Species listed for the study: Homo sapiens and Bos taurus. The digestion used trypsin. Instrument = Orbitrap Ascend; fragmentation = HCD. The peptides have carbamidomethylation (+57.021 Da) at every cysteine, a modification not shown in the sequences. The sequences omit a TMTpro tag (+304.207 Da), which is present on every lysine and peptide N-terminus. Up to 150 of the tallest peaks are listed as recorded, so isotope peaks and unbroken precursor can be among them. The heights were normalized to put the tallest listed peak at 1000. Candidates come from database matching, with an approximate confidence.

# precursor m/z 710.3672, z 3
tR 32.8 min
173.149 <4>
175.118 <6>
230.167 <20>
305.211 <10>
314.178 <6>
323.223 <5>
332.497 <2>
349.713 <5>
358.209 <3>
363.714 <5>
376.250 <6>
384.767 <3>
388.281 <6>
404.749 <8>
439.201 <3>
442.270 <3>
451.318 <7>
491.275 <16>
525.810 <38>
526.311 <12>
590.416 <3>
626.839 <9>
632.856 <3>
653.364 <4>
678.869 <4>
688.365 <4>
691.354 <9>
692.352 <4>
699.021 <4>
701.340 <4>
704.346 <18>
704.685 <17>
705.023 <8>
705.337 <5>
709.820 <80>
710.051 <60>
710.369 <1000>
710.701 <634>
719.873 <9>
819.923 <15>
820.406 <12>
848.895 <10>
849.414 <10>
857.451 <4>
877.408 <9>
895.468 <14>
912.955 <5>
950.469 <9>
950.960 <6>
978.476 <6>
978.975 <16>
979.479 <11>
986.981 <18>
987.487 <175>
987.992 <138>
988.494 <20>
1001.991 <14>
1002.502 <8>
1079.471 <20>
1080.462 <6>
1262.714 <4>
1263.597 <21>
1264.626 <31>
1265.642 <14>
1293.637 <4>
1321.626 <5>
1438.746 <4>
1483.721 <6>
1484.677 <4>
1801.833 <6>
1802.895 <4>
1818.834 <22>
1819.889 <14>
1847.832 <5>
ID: ADAEGESDLENSRK [firm]
Elemental formula: C75[13C]14H147N21[15N]4O34 | Calculated monoisotopic mass: 2128.0893 Da | Precursor error: -4.5 ppm | Share of listed intensity explained: 67% | Bonds covered: 7 of 13 | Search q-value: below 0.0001 | Neutral mass: 2128.080 Da
Identified fragments: 305.211: tag ion; 376.250: b1; 404.749: y4(2+); 451.318: y1; 491.275: b2; 525.810: y6(2+); 526.311: y6(2+) M+1; 626.839: y8(2+); 691.354: b4; 692.352: b4 M+1; 710.369: p(3+); 710.701: p(3+) M+1; 719.873: y10(2+); 819.923: y12(2+); 877.408: b6; 1079.471: b8; 1438.746: y10